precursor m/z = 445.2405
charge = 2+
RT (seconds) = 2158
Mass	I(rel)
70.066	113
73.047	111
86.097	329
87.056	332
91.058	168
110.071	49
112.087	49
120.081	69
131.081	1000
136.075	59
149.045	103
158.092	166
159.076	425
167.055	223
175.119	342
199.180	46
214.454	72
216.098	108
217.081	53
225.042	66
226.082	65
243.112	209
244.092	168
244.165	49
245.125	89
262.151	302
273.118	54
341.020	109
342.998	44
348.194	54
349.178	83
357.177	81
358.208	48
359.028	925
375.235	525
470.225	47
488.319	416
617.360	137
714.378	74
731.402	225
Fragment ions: 175.12 = y1 +R, 262.15 = y2 +S, 375.24 = y3 +L, 488.32 = y4 +L, 617.36 = y5 +E, 731.40 = y6 +N, 159.08 = b2 +SA, 273.12 = b3 +N, 158.09 = y1-NH3, 358.21 = y3-NH3, 714.38 = y6-NH3, 131.08 = a2, 245.13 = a3, 216.10 = int(NE-CO), 226.08 = int(NE-H2O), 244.09 = int(NE), 357.18 = int(NEL), 86.10 = imm. L/I, 87.06 = imm. N, 112.09 = imm. R-NH3
Top candidate: SANELLSR
Probability correct: 99%
Modifications: none | Molecular formula: C36H64N12O14 | Mass error: -0.1 ppm | Intensity explained: 65% | Protein match: Rootletin (Crocc, Q8CJ40) | Protein positions: 597-604 | Precursor neutral mass: 888.466 Da | Residues the ladder does not order: S1-A2

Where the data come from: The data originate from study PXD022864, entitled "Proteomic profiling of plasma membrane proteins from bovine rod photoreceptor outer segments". Species in the dataset: Bos taurus and Mus musculus. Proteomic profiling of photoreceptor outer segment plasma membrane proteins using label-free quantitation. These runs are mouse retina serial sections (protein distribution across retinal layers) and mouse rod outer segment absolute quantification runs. The sample: material: retina serial section; section number: 2. Digestion protease: trypsin. How were the spectra acquired? On Q Exactive HF, using HCD.